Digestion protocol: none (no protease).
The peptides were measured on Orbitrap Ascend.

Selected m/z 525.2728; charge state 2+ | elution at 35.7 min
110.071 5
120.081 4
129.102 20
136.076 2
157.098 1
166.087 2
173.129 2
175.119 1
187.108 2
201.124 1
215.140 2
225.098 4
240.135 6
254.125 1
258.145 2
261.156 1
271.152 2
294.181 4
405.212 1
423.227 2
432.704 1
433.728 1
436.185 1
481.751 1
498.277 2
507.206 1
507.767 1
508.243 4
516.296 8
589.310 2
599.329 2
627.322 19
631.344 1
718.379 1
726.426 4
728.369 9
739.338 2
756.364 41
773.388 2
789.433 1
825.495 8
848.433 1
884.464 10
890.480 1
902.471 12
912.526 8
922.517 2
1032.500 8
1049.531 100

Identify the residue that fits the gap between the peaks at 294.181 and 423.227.
The match is glutamate (E): gap 129.046, residue mass 129.043.

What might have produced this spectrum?
NRLGGEEKF [99%]

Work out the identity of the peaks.
166.087: y1 | 294.181: y2 | 423.227: y3 | 271.152: b2 | 498.277: b5 | 627.322: b6 | 756.364: b7 | 884.464: b8 | 405.212: y3-H2O | 254.125: b2-NH3 | 739.338: b7-NH3 | 433.728: b8-H2O^2 | 599.329: a6 | 728.369: a7 | 120.081: imm F

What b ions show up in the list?
b2, b5, b6, b7 and b8.

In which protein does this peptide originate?
HEAT repeat-containing protein 1 (HEATR1, Q9H583), residues 2029 to 2037.

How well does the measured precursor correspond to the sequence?
The error is +0.8 ppm, given a calculated m/z of 525.2724.

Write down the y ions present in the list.
y1, y2 and y3.